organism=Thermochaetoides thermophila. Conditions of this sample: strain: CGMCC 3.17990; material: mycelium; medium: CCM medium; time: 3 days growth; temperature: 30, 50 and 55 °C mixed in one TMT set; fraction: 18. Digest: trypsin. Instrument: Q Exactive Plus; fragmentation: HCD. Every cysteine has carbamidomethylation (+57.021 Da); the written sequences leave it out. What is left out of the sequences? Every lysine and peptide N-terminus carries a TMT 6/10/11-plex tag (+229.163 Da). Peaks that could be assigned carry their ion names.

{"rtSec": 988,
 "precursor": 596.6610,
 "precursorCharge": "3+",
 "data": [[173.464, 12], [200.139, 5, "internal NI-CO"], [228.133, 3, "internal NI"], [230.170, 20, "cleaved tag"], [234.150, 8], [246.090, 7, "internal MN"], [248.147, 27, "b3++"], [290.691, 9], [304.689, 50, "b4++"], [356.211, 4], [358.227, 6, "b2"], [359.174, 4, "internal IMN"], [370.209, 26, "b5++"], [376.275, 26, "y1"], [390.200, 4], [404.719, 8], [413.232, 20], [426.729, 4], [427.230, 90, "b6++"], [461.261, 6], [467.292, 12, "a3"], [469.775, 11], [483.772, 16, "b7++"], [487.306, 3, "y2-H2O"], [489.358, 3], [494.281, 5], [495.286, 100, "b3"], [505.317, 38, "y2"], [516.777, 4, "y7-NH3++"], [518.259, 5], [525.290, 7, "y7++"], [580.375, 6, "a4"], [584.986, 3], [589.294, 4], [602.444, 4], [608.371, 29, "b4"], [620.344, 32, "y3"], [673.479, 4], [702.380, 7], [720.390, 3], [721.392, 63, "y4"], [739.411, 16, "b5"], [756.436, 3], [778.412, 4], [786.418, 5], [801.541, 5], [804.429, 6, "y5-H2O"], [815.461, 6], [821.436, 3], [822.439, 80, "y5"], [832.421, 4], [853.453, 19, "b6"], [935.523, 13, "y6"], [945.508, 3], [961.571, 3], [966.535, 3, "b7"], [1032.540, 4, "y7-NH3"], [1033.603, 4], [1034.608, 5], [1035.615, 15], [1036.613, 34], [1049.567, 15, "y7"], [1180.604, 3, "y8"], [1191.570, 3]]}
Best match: AGHIMNITTDEK
Confidence in the match: very high, 99%
Calculated monoisotopic mass: 1786.9653 Da
Precursor error: -2.3 ppm
Share of listed intensity explained: 77%
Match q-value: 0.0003
Observed mass: 1786.961 Da